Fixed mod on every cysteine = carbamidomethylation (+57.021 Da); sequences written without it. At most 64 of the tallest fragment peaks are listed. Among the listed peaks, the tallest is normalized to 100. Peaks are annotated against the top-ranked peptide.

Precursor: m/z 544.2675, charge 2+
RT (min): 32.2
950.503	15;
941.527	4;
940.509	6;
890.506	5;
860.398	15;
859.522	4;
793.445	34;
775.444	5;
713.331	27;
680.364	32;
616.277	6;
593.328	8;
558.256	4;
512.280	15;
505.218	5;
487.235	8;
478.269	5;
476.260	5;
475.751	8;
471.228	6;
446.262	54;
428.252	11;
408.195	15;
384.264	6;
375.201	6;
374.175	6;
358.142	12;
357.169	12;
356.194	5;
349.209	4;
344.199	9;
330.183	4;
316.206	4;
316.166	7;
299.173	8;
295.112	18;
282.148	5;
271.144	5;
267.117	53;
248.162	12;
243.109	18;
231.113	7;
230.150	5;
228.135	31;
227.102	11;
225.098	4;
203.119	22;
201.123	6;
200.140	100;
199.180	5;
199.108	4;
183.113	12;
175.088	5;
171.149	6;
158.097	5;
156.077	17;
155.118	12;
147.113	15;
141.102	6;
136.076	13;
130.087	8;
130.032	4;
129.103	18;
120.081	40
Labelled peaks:
| m/z | ion |
|---|---|
| 120.081 | imm(F) |
| 156.077 | y1 |
| 200.140 | a2 |
| 225.098 | y2-H2O |
| 228.135 | b2 |
| 243.109 | y2 |
| 356.194 | y3 |
| 357.169 | y6++ |
| 358.142 | internal-PEM |
| 374.175 | internal-FPE |
| 375.201 | b3 |
| 471.228 | internal-PEMI |
| 487.235 | y4 |
| 616.277 | y5 |
| 713.331 | y6 |
| 860.398 | y7 |
Candidates, best first: {"NIFPEMISH": "99%"}
PTMs: none; Molecular formula: C49H74N12O14S; Theoretical neutral mass: 1086.5168 Da; Precursor mass error: +3.3 ppm; Explained intensity: 37%; Backbone bonds with an ion: 7 of 8; Cleavage: one end was not made by the enzyme; Stretches of unproven order: N1-I2

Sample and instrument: For digestion, trypsin was used. The data were collected using HCD fragmentation.